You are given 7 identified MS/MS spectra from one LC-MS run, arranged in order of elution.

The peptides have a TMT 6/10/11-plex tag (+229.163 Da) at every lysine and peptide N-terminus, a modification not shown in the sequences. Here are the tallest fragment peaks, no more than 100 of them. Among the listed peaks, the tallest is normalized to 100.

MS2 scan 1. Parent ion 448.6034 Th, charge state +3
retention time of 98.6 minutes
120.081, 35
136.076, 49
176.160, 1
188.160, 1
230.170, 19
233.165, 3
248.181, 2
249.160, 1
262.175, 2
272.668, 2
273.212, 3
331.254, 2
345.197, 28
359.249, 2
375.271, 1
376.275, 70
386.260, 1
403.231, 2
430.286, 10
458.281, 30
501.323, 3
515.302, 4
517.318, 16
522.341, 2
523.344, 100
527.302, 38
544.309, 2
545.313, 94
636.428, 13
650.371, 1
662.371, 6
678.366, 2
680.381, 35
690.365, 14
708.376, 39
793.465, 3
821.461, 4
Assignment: DLSYLFK 99%
Order not fixed by the main ion series: none
Annotation: 120.081 = imm(F), 136.076 = imm(Y), 230.170 = whole tag, 262.175 = y2++, 345.197 = b1, 359.249 = y1-NH3, 376.275 = y1, 430.286 = a2, 458.281 = b2, 517.318 = a3, 523.344 = y2, 527.302 = b3-H2O, 545.313 = b3, 636.428 = y3, 680.381 = a4, 690.365 = b4-H2O, 708.376 = b4, 793.465 = a5, 821.461 = b5

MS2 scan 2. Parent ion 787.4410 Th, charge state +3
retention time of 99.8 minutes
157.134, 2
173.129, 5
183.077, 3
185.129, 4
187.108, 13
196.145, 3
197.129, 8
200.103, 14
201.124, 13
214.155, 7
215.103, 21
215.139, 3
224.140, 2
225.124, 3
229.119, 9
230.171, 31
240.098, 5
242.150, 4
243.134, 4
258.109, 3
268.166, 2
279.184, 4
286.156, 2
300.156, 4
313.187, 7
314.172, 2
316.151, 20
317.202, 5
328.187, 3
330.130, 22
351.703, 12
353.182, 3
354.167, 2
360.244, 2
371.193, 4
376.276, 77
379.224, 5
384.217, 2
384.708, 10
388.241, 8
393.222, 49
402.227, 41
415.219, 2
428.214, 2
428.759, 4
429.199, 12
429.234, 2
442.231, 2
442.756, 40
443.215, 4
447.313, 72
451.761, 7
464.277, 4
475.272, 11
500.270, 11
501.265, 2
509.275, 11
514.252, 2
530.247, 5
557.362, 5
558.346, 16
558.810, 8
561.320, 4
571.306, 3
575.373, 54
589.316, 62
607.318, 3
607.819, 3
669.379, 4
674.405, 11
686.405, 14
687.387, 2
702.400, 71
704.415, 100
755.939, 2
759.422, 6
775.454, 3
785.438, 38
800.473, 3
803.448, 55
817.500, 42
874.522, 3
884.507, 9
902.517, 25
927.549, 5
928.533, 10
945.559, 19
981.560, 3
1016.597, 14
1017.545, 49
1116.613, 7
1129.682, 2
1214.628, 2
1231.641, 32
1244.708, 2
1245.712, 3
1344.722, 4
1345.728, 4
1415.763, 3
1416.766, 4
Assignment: SASNLTVDVDLAQIEQAK 99%
Order not fixed by the main ion series: none
Annotation: 157.134 = int(LA-CO), 173.129 = int(TV-CO), 185.129 = int(LA), 187.108 = int(VD-CO), 197.129 = int(LT-H2O), 200.103 = int(AQ), 201.124 = int(TV), 214.155 = int(QI-CO), 215.103 = int(VD), 215.139 = int(LT), 225.124 = int(IE-H2O), 229.119 = int(DL), 230.171 = whole tag, 240.098 = int(EQ-H2O), 242.150 = int(QI), 243.134 = int(IE), 258.109 = int(EQ), 300.156 = int(DLA), 313.187 = int(LAQ), 314.172 = int(VDV), 316.151 = int(TVD), 317.202 = b1, 328.187 = int(VDL), 330.130 = int(DVD), 353.182 = int(QIE-H2O), 360.244 = a2, 371.193 = int(QIE), 376.276 = y1, 388.241 = b2, 415.219 = int(TVDV), 428.214 = int(DLAQ), 429.199 = int(VDVD), 429.234 = int(LTVD), 442.231 = int(AQIE), 443.215 = int(DVDL), 447.313 = y2, 464.277 = y6-H2O++, 475.272 = b3, 557.362 = y3-H2O, 558.346 = y3-NH3, 561.320 = a4, 571.306 = b4-H2O, 575.373 = y3, 589.316 = b4, 674.405 = a5, 686.405 = y4-H2O, 687.387 = y4-NH3, 702.400 = b5, 704.415 = y4, 775.454 = a6, 785.438 = b6-H2O, 800.473 = y5-NH3, 803.448 = b6, 817.500 = y5, 874.522 = a7, 884.507 = b7-H2O, 902.517 = b7, 927.549 = y6-H2O, 928.533 = y6-NH3, 945.559 = y6, 1016.597 = y7, 1017.545 = b8, 1116.613 = b9, 1129.682 = y8, 1231.641 = b10, 1244.708 = y9, 1245.712 = y9 isotope, 1344.722 = b11, 1345.728 = b11 isotope, 1415.763 = b12, 1416.766 = b12 isotope

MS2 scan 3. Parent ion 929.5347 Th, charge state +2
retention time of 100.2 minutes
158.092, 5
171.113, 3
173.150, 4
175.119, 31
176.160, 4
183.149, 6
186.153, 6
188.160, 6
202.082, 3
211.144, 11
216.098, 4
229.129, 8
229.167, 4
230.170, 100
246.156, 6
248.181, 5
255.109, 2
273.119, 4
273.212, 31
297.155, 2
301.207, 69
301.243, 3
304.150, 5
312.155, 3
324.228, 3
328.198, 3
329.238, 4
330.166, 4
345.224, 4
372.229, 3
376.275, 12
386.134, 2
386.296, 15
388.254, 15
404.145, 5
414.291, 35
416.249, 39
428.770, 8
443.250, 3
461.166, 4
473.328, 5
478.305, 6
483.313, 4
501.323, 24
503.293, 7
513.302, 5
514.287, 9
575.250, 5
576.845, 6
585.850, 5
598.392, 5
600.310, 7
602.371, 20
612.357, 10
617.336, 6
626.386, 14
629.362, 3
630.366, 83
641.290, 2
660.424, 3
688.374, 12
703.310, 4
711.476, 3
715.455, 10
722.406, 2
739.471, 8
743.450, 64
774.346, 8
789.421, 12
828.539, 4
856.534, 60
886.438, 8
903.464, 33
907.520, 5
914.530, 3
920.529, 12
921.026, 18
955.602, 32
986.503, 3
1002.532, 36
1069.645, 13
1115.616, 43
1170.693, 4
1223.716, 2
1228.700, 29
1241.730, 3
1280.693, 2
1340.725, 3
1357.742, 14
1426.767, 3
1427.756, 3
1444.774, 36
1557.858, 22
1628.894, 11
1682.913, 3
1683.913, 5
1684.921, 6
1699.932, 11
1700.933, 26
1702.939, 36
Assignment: ALSEILVNTANSAVAR 99%
Order not fixed by the main ion series: S12-A13
Annotation: 158.092 = y1-NH3, 171.113 = int(AV), 175.119 = y1, 202.082 = int(NS), 216.098 = int(NT), 229.129 = y2-NH3, 230.170 = whole tag, 246.156 = y2, 255.109 = int(ANS-H2O), 273.119 = int(ANS), 273.212 = a1, 301.207 = b1, 312.155 = int(LSE-H2O), 328.198 = y3-NH3, 330.166 = int(LSE), 345.224 = y3, 386.296 = a2, 414.291 = b2, 443.250 = int(LSEI), 473.328 = a3, 483.313 = b3-H2O, 501.323 = b3, 503.293 = y5, 600.310 = y6-NH3, 602.371 = a4, 612.357 = b4-H2O, 617.336 = y6, 630.366 = b4, 688.374 = y7, 715.455 = a5, 743.450 = b5, 789.421 = y8, 828.539 = a6, 856.534 = b6, 886.438 = y9-NH3, 903.464 = y9, 920.529 = precursor-H2O++, 921.026 = precursor-NH3++, 955.602 = b7, 1002.532 = y10, 1069.645 = b8, 1115.616 = y11, 1170.693 = b9, 1223.716 = b10-H2O, 1228.700 = y12, 1241.730 = b10, 1340.725 = y13-NH3, 1357.742 = y13, 1426.767 = y14-H2O, 1427.756 = y14-NH3, 1444.774 = y14, 1557.858 = y15

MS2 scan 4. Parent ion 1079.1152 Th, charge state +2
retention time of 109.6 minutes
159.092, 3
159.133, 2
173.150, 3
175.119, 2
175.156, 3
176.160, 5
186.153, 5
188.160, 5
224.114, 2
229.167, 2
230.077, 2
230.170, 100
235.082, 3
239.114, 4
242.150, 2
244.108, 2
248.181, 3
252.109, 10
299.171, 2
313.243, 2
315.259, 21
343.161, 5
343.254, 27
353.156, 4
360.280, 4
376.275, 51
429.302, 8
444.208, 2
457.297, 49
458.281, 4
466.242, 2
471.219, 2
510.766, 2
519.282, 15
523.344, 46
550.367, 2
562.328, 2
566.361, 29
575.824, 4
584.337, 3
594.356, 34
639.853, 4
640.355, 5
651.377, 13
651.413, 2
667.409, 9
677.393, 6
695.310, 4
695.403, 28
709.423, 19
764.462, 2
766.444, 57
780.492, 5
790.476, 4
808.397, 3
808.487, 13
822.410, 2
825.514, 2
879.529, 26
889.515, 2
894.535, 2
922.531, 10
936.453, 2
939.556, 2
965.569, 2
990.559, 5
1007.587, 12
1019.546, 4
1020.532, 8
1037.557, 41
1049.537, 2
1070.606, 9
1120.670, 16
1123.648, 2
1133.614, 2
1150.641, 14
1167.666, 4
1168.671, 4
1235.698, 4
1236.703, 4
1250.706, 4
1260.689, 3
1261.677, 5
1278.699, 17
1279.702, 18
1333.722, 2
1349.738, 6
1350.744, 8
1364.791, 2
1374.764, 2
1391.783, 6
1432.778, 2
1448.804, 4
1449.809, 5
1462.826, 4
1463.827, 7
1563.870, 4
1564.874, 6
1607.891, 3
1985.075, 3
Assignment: LNHTLNDLQIGWFK 99%
Order not fixed by the main ion series: none
Annotation: 159.092 = imm(W), 224.114 = int(NH-CO), 230.077 = int(ND), 230.170 = whole tag, 239.114 = int(HT), 242.150 = int(LQ), 244.108 = int(GW), 252.109 = int(NH), 299.171 = int(QIG), 315.259 = a1, 343.161 = int(LND), 343.254 = b1, 353.156 = int(NHT), 376.275 = y1, 429.302 = a2, 444.208 = int(TLND), 457.297 = b2, 466.242 = int(NHTL), 471.219 = int(NDLQ), 510.766 = b7-NH3++, 519.282 = b7++, 523.344 = y2, 566.361 = a3, 575.824 = b8++, 594.356 = b3, 639.853 = b9++, 640.355 = b9++ isotope, 667.409 = a4, 677.393 = b4-H2O, 695.403 = b4, 709.423 = y3, 766.444 = y4, 780.492 = a5, 790.476 = b5-H2O, 808.487 = b5, 879.529 = y5, 894.535 = a6, 922.531 = b6, 990.559 = y6-NH3, 1007.587 = y6, 1019.546 = b7-H2O, 1020.532 = b7-NH3, 1037.557 = b7, 1070.606 = precursor-NH3++, 1120.670 = y7, 1133.614 = b8-NH3, 1150.641 = b8, 1235.698 = y8, 1236.703 = y8 isotope, 1250.706 = a9, 1260.689 = b9-H2O, 1261.677 = b9-NH3, 1278.699 = b9, 1279.702 = b9 isotope, 1349.738 = y9, 1350.744 = y9 isotope, 1374.764 = b10-NH3, 1391.783 = b10, 1448.804 = b11, 1449.809 = b11 isotope, 1462.826 = y10, 1463.827 = y10 isotope, 1563.870 = y11, 1564.874 = y11 isotope

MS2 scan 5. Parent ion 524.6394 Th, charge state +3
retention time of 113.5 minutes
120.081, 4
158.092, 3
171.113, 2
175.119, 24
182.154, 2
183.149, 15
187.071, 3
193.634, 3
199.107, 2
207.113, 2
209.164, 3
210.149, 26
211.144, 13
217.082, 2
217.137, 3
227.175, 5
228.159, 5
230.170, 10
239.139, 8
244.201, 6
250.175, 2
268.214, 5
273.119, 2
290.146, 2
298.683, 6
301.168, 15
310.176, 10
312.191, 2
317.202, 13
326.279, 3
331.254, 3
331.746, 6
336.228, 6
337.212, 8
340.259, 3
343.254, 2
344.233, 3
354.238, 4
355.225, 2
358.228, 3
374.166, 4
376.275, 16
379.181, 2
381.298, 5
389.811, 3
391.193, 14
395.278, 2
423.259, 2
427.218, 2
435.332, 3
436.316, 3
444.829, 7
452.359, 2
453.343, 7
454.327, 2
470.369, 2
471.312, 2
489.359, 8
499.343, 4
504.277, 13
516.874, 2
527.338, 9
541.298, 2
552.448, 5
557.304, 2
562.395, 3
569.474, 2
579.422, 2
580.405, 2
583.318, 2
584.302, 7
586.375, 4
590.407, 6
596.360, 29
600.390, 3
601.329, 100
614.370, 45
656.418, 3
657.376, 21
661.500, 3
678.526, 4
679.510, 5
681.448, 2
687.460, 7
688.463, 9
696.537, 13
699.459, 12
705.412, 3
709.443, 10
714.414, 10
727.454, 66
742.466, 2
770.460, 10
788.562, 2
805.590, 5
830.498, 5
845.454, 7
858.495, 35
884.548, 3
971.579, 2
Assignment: SPISLMIPITDR 99%
Order not fixed by the main ion series: P2-I3
Annotation: 158.092 = y1-NH3, 175.119 = y1, 183.149 = int(PI-CO), 211.144 = int(PI), 217.082 = int(TD), 230.170 = whole tag, 273.119 = y2-NH3, 290.146 = y2, 301.168 = y5++, 312.191 = int(PIT), 317.202 = b1, 374.166 = y3-NH3, 391.193 = y3, 427.218 = int(PITD), 499.343 = a3, 504.277 = y4, 527.338 = b3, 583.318 = y5-H2O, 584.302 = y5-NH3, 586.375 = a4, 596.360 = b4-H2O, 601.329 = y5, 614.370 = b4, 699.459 = a5, 709.443 = b5-H2O, 714.414 = y6, 727.454 = b5, 830.498 = a6, 845.454 = y7, 858.495 = b6, 971.579 = b7
Likely also present: QLADLLPTIK [z=3] - 376.275 = y1, 471.312 = b2, 489.359 = y2, 590.407 = y3, 657.376 = b4, 687.460 = y4, 770.460 = b5

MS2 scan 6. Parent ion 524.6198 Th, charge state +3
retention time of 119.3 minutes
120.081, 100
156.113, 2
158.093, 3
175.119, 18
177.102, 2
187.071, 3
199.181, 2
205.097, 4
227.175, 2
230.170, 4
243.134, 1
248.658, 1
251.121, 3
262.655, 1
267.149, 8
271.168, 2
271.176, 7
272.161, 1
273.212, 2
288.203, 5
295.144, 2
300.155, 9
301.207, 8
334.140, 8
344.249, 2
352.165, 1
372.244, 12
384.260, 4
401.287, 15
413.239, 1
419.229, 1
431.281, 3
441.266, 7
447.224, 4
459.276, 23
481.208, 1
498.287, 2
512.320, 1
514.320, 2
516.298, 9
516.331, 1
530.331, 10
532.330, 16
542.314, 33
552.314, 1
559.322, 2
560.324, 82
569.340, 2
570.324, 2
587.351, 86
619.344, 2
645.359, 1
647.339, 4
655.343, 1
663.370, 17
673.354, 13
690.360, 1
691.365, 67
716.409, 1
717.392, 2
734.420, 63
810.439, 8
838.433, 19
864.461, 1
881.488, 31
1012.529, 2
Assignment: AASTMFFGELLR 99%
Order not fixed by the main ion series: none
Annotation: 120.081 = imm(F), 158.093 = y1-NH3, 175.119 = y1, 177.102 = int(FG-CO), 187.071 = int(GE), 199.181 = int(LL-CO), 205.097 = int(FG), 227.175 = int(LL), 230.170 = whole tag, 243.134 = int(EL), 267.149 = int(FF-CO), 271.176 = y2-NH3, 273.212 = a1, 288.203 = y2, 295.144 = int(FF), 300.155 = int(GEL), 301.207 = b1, 334.140 = int(FGE), 344.249 = a2, 352.165 = int(FFG), 372.244 = b2, 384.260 = y3-NH3, 401.287 = y3, 413.239 = int(GELL), 431.281 = a3, 441.266 = b3-H2O, 447.224 = int(FGEL), 459.276 = b3, 481.208 = int(FFGE), 512.320 = y4-H2O, 530.331 = y4, 532.330 = a4, 542.314 = b4-H2O, 560.324 = b4, 569.340 = y5-H2O, 570.324 = y5-NH3, 587.351 = y5, 663.370 = a5, 673.354 = b5-H2O, 691.365 = b5, 716.409 = y6-H2O, 717.392 = y6-NH3, 734.420 = y6, 810.439 = a6, 838.433 = b6, 864.461 = y7-NH3, 881.488 = y7, 1012.529 = y8

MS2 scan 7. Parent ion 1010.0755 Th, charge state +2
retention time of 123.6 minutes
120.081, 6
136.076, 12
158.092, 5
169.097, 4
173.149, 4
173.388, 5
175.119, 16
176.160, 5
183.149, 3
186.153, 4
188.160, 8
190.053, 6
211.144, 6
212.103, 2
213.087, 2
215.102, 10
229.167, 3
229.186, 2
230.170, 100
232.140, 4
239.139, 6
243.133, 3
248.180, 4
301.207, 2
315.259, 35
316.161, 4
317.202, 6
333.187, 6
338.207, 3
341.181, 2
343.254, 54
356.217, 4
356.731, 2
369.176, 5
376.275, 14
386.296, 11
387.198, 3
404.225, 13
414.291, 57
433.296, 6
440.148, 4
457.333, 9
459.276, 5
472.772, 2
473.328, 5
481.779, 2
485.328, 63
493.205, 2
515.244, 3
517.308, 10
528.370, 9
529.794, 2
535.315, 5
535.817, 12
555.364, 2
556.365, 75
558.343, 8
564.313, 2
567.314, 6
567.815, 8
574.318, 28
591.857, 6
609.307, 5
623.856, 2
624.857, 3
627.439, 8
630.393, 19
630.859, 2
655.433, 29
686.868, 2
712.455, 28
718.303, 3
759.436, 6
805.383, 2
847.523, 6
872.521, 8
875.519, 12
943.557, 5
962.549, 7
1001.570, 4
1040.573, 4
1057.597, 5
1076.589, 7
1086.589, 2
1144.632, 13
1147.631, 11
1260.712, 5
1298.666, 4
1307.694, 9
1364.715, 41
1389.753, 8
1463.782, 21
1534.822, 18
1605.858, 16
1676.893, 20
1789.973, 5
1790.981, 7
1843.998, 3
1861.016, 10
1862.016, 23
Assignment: LAAAVGYSNALEIIATGR 99%
Order not fixed by the main ion series: none
Annotation: 136.076 = imm(Y), 158.092 = y1-NH3, 175.119 = y1, 230.170 = whole tag, 232.140 = y2, 243.133 = int(LE), 315.259 = a1, 316.161 = y3-NH3, 333.187 = y3, 338.207 = int(LEI-H2O), 343.254 = b1, 356.217 = int(LEI), 386.296 = a2, 387.198 = y4-NH3, 404.225 = y4, 414.291 = b2, 457.333 = a3, 485.328 = b3, 517.308 = y5, 528.370 = a4, 556.365 = b4, 627.439 = a5, 630.393 = y6, 655.433 = b5, 712.455 = b6, 759.436 = y7, 847.523 = a7, 872.521 = y8, 875.519 = b7, 943.557 = y9, 962.549 = b8, 1001.570 = precursor-NH3++, 1040.573 = y10-NH3, 1057.597 = y10, 1076.589 = b9, 1144.632 = y11, 1147.631 = b10, 1260.712 = b11, 1307.694 = y12, 1364.715 = y13, 1389.753 = b12, 1463.782 = y14, 1534.822 = y15, 1605.858 = y16, 1676.893 = y17

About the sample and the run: This sample is of Drosophila melanogaster origin. Sample conditions: run type: fraction series; strain: w1118; material: thorax (skeletal muscle), male; mixed conditions: age 1 week and 8 weeks; fraction: 12. The proteins underwent trypsin digestion. Fragmentation: HCD; instrument: Orbitrap Fusion.